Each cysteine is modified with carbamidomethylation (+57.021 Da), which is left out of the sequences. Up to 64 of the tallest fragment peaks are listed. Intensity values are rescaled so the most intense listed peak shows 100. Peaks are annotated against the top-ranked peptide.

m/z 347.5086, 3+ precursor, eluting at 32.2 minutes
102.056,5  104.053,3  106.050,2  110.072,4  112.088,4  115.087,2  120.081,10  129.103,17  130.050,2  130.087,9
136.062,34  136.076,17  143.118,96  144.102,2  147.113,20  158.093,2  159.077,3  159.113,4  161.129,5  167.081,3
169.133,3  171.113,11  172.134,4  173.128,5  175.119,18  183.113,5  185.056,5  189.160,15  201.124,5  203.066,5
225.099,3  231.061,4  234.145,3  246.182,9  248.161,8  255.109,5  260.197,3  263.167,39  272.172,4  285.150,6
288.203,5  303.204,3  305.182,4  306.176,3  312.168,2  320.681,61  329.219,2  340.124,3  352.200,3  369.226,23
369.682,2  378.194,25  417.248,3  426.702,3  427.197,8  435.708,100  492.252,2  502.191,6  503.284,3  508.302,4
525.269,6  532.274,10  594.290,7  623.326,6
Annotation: y1 = 175.119 | y2 = 272.172 | y3 = 369.226 | y4++ = 263.167 | y5++ = 320.681 | y6++ = 378.194 | y7++ = 435.708 | y8++ = 492.252 | b2 = 171.113 | y1-NH3 = 158.093 | y3-NH3 = 352.200 | y4-NH3 = 508.302 | y5-NH3 = 623.326 | y5-NH3++ = 312.168 | y6-NH3++ = 369.682 | y7-H2O++ = 426.702 | y7-NH3++ = 427.197 | a2 = 143.118 | int DD-CO = 203.066 | int DD = 231.061 | int DDDR = 502.191 | R-NH3 immonium = 112.088
Call: GLDDDRPPR 99%
Mass error: -0.7 ppm
Bond coverage: 8 of 8
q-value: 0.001
Order not fixed by the main ion series: none

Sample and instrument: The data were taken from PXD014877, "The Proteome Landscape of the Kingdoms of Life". Peptides were produced with trypsin as the protease. Fragmentation: HCD; instrument: Q Exactive.